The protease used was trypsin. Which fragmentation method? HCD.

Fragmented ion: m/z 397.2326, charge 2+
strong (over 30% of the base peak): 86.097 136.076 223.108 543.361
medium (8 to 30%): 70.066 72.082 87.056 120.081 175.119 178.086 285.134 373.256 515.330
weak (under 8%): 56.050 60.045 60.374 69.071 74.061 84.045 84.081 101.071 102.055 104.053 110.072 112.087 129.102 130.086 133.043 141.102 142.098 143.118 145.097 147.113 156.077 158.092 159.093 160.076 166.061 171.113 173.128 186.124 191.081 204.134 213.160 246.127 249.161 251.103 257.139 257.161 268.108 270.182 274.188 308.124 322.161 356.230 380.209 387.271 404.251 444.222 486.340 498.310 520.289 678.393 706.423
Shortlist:
  SYIAALR - 65%
Precursor neutral mass: 792.451 Da
Assignments: a2 = 223.108, imm. L/I = 86.097, y5 = 543.361, imm. Y = 136.076, y1 = 175.119, a1 = 60.045, b2 = 251.103, y1-NH3 = 158.092, y6 = 706.423, imm. R-NH3 = 112.087